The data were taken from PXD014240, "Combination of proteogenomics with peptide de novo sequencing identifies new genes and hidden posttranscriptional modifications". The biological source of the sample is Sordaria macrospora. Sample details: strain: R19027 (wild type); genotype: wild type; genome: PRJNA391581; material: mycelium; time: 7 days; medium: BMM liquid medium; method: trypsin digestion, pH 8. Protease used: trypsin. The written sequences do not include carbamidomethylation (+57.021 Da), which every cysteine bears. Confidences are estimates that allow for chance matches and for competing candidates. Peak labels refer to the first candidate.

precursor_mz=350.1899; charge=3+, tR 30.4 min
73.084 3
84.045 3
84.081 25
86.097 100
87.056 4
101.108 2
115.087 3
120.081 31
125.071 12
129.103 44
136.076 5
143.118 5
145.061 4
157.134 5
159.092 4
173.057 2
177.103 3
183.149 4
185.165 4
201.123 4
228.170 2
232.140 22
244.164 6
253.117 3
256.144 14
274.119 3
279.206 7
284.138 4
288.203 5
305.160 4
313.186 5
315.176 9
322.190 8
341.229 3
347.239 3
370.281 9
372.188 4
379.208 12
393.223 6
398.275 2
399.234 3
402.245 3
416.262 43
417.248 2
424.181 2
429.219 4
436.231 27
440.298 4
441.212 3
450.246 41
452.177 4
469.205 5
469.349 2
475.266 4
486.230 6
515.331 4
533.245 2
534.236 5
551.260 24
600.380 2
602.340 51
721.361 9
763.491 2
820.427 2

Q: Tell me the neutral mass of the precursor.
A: 1047.548 Da, where the mass equals 3 times (m/z − 1.00728).

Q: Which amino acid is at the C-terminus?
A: R, that is, arginine.

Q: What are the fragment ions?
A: 322.190: y(2) | 393.223: y(3) | 450.246: y(4) | 201.123: b(2) | 372.188: b(4) | 486.230: b(5) | 305.160: y(2)-NH3 | 469.205: b(5)-NH3 | 86.097: L/I immonium | 87.056: N immonium | 120.081: F immonium

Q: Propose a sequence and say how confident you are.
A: LSGNNLGAFR, 99%

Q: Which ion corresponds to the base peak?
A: At m/z 86.097 the ion is L/I immonium, which denotes the immonium ion of leucine or isoleucine.

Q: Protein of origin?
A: Linoleate diol synthase (SMACR_09193, A0A8S9A3N1), residues 989 to 998.